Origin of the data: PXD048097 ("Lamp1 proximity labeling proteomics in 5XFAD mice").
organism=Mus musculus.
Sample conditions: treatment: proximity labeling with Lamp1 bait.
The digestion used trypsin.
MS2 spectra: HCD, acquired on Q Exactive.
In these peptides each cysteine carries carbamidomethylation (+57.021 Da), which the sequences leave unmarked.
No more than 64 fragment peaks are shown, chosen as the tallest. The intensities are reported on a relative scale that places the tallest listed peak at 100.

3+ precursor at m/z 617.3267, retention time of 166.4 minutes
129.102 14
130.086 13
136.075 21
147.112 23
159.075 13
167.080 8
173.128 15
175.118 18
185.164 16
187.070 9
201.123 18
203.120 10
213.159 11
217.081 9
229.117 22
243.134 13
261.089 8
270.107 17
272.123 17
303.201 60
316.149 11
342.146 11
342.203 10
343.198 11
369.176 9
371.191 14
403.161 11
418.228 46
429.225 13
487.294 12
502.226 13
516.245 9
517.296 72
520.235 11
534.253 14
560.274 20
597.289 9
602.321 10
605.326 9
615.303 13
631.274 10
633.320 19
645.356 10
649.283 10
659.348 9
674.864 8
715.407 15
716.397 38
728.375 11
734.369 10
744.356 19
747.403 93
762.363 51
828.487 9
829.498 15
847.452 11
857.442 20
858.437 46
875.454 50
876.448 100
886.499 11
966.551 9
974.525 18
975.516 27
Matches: {"LGFSEVELVQ[Deamidated]MVVDGVK": "good, 95%"}
Theoretical neutral mass: 1848.9543 Da
Cleavages seen: 10 of 16
Observed mass: 1848.958 Da
Fragment ions:
129.102 14 y1-H2O
130.086 13 y1-NH3
136.075 21 unknown
147.112 23 y1
159.075 13 unknown
167.080 8 unknown
173.128 15 unknown
175.118 18 unknown
185.164 16 int LV-CO
187.070 9 unknown
201.123 18 int EV-CO
203.120 10 unknown
213.159 11 int LV
217.081 9 int SE
229.117 22 int EV
243.134 13 int EL
261.089 8 int Q[Deamidated]M
270.107 17 unknown
272.123 17 int VDG
303.201 60 y3
316.149 11 int SEV
342.146 11 unknown
342.203 10 int VEL
343.198 11 unknown
369.176 9 unknown
371.191 14 int VVDG
403.161 11 unknown
418.228 46 y4
429.225 13 unknown
487.294 12 unknown
502.226 13 unknown
516.245 9 b5-H2O
517.296 72 y5
520.235 11 unknown
534.253 14 b5
560.274 20 unknown
597.289 9 unknown
602.321 10 unknown
605.326 9 a6
615.303 13 unknown
631.274 10 unknown
633.320 19 b6
645.356 10 unknown
649.283 10 unknown
659.348 9 unknown
674.864 8 unknown
715.407 15 unknown
716.397 38 unknown
728.375 11 unknown
734.369 10 a7
744.356 19 b7-H2O
747.403 93 y7
762.363 51 b7
828.487 9 unknown
829.498 15 unknown
847.452 11 a8
857.442 20 b8-H2O
858.437 46 y8-H2O
875.454 50 b8
876.448 100 y8
886.499 11 unknown
966.551 9 unknown
974.525 18 unknown
975.516 27 y9